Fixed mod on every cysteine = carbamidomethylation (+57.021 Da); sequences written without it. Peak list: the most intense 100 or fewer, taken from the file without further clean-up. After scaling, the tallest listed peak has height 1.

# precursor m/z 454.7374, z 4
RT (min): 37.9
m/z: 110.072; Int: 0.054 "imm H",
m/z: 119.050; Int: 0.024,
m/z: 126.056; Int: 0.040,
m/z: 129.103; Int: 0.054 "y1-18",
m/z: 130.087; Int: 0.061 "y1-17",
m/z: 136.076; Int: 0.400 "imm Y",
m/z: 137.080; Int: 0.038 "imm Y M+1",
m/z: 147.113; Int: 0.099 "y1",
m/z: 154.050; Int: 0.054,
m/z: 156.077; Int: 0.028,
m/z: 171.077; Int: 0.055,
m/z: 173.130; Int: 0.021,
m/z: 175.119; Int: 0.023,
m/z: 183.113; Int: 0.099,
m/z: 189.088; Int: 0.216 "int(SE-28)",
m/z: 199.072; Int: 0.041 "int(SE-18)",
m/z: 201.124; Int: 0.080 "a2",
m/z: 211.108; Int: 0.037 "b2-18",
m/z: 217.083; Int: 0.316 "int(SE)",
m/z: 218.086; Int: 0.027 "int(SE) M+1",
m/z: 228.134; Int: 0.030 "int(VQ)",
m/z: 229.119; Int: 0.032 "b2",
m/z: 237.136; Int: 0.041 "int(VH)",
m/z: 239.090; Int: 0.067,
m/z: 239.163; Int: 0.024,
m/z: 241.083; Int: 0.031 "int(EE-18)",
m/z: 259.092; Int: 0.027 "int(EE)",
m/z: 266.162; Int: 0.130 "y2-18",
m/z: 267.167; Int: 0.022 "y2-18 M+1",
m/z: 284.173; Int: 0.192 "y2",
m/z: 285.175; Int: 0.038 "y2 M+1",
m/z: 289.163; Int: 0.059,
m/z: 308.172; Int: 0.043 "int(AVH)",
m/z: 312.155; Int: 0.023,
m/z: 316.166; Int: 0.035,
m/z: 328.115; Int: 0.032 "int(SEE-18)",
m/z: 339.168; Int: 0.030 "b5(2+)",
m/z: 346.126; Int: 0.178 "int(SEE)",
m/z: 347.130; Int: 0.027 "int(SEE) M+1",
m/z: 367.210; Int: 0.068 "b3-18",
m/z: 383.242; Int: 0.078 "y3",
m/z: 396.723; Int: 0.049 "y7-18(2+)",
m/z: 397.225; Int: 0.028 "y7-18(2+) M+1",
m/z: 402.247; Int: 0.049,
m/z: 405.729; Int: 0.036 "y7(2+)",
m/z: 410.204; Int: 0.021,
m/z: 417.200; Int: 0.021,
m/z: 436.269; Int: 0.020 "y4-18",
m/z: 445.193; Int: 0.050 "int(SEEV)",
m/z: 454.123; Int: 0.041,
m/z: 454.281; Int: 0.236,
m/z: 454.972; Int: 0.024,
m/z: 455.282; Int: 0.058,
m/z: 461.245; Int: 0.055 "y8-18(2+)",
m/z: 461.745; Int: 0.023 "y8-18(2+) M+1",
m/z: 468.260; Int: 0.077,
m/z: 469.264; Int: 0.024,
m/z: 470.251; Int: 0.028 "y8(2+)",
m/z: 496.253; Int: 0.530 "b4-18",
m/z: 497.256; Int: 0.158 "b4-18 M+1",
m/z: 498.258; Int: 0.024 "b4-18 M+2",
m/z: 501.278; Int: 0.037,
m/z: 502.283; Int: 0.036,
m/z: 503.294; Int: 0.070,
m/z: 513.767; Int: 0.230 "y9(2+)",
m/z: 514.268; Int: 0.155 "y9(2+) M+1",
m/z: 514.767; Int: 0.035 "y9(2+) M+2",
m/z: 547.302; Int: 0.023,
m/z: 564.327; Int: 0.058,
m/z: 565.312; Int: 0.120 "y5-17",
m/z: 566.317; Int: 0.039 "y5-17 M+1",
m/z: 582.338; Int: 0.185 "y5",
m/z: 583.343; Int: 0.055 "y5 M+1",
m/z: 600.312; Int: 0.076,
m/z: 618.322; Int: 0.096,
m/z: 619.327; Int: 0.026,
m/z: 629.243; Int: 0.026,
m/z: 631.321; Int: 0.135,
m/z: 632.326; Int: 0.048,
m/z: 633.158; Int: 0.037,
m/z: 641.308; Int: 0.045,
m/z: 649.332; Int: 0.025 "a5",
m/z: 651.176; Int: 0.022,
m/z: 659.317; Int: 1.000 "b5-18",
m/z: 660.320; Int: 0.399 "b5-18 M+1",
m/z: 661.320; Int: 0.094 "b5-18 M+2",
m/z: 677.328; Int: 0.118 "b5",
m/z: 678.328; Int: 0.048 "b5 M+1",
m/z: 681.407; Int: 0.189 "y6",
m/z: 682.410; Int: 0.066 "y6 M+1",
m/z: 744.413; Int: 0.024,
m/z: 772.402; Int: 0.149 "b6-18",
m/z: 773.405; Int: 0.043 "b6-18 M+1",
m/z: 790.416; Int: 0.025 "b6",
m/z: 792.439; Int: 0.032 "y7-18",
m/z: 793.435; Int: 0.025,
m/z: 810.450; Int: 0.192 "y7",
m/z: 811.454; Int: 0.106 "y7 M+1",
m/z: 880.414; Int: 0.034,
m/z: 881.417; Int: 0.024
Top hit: DLREYLSEEVQAVHK
Match confidence: 0.99
Precursor error: +2.3 ppm | Protein: Ubiquitin carboxyl-terminal hydrolase 39 (USP39, Q53GS9) | Residues: 479-493 | Protein's organism: Homo sapiens | Neutral mass: 1814.920 Da | Order not shown by the fragments: D1-L2, R3-Y5, Q11-A12

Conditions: Sample source (organism): Homo sapiens. Ions fragmented via HCD.